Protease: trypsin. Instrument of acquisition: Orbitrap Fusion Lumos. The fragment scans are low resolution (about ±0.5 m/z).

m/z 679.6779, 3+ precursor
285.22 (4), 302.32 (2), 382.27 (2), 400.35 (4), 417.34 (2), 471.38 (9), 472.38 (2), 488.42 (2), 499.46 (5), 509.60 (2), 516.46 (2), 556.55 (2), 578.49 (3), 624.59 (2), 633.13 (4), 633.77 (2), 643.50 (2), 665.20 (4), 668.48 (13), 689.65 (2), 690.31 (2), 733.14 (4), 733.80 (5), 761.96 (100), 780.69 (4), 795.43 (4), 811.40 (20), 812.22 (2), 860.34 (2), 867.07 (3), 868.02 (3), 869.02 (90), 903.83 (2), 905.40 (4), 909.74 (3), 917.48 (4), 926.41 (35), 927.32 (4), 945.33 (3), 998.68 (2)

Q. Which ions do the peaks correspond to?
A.
mz,ion
633.13,y_11^2+
689.65,y_12^2+
733.14,y_13^2+
811.40,y_15^2+
926.41,y_17^2+

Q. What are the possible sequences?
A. WDDVGSLLEIEGVDSFKK 99%

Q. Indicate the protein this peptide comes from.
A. Uncharacterized protein (SELMODRAFT_271673, D8SKM4), residues 387 to 404 (other genes whose proteins hold it: 1).

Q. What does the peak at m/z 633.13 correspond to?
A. The ion y_11^2+ gives the peak at m/z 633.13; it corresponds to the last 11 residues (LEIEGVDSFKK), charge 2+.

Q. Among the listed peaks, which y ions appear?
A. y11, y12, y13, y15 and y17.